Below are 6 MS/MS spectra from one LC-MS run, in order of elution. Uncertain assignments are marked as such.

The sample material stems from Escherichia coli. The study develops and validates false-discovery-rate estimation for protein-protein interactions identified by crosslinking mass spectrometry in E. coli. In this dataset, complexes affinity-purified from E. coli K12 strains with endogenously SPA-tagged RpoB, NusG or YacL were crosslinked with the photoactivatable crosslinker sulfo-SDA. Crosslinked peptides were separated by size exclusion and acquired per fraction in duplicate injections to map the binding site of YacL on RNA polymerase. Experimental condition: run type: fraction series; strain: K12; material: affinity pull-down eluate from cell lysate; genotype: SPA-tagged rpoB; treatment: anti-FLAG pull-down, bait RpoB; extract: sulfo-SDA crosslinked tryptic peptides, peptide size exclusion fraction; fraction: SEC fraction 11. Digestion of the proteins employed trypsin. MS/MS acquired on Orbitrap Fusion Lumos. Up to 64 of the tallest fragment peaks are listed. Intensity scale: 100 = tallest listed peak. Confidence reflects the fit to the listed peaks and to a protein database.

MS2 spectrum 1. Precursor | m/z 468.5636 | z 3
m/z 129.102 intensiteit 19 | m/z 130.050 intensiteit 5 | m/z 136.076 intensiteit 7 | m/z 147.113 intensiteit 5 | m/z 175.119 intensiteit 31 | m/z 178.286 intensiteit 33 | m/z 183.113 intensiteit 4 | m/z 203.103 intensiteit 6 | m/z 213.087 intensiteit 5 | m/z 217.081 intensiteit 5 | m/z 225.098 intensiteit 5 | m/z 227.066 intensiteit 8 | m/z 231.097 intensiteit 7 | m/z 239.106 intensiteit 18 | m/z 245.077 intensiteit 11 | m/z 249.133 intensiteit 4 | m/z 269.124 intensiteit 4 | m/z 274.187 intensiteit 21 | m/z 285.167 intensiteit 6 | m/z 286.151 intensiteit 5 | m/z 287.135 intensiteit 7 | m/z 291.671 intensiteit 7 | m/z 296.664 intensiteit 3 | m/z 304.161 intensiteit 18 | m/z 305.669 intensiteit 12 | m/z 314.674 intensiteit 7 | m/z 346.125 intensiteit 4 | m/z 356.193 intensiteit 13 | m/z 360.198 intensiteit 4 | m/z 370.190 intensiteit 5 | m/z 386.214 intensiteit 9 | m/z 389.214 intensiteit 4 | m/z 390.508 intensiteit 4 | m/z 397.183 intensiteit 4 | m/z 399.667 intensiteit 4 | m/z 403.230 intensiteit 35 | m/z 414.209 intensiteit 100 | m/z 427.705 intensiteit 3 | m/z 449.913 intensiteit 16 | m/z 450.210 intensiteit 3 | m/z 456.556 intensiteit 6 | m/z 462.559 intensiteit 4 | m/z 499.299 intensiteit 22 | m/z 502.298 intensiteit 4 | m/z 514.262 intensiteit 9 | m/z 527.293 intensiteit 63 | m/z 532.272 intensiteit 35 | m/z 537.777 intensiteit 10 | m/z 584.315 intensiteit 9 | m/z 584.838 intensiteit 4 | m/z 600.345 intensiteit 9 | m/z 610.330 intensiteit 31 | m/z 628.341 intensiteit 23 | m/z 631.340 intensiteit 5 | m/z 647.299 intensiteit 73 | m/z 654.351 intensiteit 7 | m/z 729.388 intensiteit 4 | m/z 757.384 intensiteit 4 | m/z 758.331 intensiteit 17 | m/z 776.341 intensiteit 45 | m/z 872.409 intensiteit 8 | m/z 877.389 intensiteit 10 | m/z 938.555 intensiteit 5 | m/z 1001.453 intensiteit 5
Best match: no reliable match

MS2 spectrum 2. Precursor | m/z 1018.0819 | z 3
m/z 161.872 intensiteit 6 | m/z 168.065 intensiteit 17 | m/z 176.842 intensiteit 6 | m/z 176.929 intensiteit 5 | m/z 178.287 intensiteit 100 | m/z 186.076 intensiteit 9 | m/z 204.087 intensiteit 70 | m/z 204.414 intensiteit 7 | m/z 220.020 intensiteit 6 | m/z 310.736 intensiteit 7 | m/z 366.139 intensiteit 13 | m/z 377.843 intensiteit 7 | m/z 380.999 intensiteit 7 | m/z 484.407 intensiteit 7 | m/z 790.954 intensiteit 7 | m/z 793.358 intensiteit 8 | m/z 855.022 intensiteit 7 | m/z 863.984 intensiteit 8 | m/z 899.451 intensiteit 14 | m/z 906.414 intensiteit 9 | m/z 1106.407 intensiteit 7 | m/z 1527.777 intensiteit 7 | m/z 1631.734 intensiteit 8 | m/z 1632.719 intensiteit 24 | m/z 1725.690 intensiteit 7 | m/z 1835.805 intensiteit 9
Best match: unassigned

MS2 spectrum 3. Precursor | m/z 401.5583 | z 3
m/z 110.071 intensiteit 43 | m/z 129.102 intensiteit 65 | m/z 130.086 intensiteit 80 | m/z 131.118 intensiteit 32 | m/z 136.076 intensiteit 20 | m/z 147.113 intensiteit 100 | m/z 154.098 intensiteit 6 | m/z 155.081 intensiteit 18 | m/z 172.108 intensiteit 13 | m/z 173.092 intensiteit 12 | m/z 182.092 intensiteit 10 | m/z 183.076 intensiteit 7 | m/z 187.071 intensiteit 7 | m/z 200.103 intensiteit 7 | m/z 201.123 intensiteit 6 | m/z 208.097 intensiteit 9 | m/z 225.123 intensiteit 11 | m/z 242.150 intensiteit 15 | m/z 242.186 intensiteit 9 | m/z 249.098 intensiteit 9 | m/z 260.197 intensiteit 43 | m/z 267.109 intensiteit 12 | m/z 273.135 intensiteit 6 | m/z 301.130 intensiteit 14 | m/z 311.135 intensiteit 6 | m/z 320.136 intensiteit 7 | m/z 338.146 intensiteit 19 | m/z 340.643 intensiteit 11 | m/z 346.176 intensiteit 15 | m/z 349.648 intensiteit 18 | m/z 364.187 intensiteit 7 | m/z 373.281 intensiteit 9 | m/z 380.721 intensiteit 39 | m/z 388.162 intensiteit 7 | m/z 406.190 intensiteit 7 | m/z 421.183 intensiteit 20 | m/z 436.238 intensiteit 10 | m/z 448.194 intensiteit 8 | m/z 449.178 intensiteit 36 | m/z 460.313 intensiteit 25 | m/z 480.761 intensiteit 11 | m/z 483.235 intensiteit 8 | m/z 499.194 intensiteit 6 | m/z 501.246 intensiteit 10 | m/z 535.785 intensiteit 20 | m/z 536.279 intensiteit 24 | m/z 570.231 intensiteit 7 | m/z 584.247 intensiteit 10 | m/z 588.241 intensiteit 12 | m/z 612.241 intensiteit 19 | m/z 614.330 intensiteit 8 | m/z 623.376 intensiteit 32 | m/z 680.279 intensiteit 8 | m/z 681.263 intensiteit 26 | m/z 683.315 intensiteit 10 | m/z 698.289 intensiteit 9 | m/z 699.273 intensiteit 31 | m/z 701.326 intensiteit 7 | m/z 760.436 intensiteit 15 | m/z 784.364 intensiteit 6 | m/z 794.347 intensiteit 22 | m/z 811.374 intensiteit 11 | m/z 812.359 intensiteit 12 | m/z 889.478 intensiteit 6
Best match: unassigned
Several fragments fit a peptide of similar m/z: IQAEHYSLLK, charge 3, m/z 401.22; its peaks: y1 147.11, b2 242.15, y2 260.20, y3 373.28, y4 460.31, y5 623.38, y6 760.44, y7 889.48

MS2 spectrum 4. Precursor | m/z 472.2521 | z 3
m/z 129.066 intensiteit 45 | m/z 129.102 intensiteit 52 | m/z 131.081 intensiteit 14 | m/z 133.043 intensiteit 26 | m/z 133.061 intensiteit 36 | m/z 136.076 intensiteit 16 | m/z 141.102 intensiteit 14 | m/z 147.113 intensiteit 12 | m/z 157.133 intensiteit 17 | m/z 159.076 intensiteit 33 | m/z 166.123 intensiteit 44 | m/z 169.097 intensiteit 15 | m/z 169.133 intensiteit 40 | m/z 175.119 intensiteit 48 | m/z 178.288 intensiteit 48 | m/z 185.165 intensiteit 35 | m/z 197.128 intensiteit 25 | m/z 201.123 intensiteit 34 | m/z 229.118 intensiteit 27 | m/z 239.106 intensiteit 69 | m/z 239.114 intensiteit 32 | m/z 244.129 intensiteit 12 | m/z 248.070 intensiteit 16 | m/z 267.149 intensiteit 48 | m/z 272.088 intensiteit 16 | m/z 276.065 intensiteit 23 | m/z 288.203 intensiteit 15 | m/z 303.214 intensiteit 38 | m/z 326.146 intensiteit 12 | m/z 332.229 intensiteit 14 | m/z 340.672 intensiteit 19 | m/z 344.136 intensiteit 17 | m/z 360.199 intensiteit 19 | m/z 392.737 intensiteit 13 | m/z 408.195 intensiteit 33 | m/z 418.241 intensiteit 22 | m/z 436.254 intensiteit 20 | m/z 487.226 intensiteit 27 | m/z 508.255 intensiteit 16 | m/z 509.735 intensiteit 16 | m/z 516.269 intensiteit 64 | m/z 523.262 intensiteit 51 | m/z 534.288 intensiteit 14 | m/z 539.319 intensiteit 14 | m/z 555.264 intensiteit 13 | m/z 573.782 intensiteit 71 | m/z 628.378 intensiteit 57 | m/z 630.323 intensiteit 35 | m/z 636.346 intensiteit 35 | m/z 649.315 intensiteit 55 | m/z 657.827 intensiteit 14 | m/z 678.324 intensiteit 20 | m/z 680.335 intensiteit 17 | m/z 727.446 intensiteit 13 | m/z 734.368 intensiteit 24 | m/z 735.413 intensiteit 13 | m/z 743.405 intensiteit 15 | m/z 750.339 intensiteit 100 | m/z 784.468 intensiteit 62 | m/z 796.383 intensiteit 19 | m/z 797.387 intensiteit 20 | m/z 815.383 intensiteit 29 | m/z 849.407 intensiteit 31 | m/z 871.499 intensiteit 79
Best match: unidentified

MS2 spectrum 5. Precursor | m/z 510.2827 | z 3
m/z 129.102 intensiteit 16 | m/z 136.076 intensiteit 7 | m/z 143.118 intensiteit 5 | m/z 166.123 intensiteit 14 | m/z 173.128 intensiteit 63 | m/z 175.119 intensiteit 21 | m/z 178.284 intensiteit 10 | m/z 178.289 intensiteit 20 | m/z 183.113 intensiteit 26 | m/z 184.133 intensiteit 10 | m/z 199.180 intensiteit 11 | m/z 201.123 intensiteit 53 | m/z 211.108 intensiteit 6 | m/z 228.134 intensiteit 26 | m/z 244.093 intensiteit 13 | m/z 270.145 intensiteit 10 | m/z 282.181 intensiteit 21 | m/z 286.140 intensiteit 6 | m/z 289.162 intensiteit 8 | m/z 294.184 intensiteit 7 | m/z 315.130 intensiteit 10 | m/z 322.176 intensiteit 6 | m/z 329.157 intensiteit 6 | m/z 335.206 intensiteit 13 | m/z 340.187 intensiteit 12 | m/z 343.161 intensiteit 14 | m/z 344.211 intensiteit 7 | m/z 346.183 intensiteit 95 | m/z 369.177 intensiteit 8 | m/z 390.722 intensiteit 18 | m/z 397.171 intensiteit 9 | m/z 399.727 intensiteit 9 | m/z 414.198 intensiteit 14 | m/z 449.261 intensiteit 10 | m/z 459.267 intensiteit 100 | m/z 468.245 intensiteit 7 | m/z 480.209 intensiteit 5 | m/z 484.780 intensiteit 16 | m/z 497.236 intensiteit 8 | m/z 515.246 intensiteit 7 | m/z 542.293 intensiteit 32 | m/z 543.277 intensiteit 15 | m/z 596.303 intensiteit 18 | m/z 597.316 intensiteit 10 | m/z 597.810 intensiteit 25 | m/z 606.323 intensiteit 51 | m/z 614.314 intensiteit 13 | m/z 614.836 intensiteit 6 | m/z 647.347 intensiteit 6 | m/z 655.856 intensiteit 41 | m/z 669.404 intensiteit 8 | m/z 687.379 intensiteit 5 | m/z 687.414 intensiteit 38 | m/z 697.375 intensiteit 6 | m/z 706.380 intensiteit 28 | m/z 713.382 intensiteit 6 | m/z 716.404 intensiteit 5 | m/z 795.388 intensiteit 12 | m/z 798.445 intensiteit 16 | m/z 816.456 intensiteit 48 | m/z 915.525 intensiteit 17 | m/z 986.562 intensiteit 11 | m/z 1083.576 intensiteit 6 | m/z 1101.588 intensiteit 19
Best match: TVDQAKAVVEELAR (45%)
Identified fragments: {"175.12": "y1 +R", "201.12": "b2 +TV", "515.25": "b5 +DQA", "322.18": "b6++ +K", "655.86": "y12-H2O++", "183.11": "b2-H2O", "497.24": "b5-H2O", "173.13": "a2", "315.13": "internal DQA", "343.16": "internal VDQ", "414.20": "internal VDQA"}

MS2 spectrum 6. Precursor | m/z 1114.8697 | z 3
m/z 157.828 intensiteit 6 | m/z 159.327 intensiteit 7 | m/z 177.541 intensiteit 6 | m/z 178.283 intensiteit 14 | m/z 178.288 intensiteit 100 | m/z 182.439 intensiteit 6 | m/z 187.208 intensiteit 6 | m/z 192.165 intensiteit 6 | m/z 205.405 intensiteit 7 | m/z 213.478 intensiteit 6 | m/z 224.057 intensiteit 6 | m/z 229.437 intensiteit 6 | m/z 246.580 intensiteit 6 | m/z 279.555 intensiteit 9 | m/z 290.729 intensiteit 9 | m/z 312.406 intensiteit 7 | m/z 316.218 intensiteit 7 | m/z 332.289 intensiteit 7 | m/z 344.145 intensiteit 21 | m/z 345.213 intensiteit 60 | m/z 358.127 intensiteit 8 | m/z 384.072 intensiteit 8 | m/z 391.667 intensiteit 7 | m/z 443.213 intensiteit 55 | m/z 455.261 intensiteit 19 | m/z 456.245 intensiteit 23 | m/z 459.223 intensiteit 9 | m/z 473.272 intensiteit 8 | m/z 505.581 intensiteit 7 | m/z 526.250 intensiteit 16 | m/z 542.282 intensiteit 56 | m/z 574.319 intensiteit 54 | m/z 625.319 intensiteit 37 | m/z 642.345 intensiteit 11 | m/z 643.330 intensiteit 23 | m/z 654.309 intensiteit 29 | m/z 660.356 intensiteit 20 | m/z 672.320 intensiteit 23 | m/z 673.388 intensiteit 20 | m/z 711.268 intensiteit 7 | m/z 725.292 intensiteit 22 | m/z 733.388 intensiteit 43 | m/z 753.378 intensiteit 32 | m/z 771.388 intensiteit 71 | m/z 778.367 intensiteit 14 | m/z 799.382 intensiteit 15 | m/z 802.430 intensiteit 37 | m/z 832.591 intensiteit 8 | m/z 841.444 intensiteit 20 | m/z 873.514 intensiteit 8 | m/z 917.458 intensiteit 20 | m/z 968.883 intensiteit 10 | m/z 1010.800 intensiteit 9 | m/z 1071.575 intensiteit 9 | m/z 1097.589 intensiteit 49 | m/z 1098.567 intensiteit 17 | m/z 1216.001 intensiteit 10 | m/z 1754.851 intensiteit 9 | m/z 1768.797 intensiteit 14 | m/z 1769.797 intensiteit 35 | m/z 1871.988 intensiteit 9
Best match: not identified